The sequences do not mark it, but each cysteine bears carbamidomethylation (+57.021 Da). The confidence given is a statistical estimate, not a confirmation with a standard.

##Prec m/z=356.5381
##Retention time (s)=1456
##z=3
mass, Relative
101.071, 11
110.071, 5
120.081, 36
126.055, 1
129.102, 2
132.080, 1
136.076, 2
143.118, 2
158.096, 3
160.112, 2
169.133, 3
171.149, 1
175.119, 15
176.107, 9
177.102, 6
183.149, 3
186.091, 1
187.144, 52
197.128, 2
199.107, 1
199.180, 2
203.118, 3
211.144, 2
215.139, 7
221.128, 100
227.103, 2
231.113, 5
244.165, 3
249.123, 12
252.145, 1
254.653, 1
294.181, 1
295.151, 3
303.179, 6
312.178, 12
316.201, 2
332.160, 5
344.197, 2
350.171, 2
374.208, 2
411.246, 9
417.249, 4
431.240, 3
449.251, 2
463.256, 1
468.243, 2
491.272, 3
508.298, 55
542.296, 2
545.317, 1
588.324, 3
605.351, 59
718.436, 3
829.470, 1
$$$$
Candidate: TFTLPPVHR
Reliability: 99%
Alternative assignments: none close
PTMs: none; Molecular formula: C50H78N14O12; Calculated monoisotopic mass: 1066.5924 Da; Precursor mass error: +0.1 ppm; Bonds covered: 7 of 8; Measured neutral mass: 1066.592 Da; Order taken from the database: T1-F2
Ion assignments:
mz,ion
110.071,imm H
120.081,imm F
169.133,int PV-CO
175.119,y1
183.149,int LP-CO
187.144,int TL-CO
197.128,int PV
211.144,int LP
215.139,int TL
221.128,a2
231.113,b2-H2O
249.123,b2
254.653,y4^2
294.181,int PPV
295.151,y2-NH3
303.179,y5^2
312.178,y2
332.160,b3-H2O
350.171,b3
411.246,y3
431.240,int PPVH
463.256,b4
491.272,y4-NH3
508.298,y4
542.296,b5-H2O
588.324,y5-NH3
605.351,y5
718.436,y6

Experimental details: The sample was obtained from Homo sapiens. Note that fragmentation was by HCD.